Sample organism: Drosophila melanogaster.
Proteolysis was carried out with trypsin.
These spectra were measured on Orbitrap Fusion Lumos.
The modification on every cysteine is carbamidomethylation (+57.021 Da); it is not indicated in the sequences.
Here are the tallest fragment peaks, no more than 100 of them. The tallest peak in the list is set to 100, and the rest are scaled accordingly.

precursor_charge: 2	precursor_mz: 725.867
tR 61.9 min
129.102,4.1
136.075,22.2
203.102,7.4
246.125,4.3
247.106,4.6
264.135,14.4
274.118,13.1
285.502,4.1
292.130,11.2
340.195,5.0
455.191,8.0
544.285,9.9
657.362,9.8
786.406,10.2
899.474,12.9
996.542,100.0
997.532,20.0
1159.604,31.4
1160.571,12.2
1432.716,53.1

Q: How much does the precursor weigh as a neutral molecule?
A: The neutral mass is 1449.719 Da, from (m/z − 1.00728) × 2.

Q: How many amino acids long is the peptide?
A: The peptide has 11 residues.

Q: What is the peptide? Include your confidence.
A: QYYPLEISYFK (prob. 0.99)

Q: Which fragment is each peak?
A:
544.285,y(4)
657.362,y(5)
786.406,y(6)
996.542,y(8)
1159.604,y(9)
292.130,b(2)
455.191,b(3)
129.102,y(1)-H2O
274.118,b(2)-H2O
264.135,a(2)
136.075,imm Y

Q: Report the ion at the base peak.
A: The peak at m/z 996.542 is assigned to y(8), which represents the last 8 residues (PLEISYFK), charge 1+.

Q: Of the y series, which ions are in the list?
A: y4, y5, y6, y8 and y9.

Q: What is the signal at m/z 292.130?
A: The ion b(2) accounts for m/z 292.130: the first 2 residues (QY), charge 1+.

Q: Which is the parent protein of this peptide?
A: COP9 signalosome complex subunit 5 (CSN5, Q9XZ58), residues 217 to 227.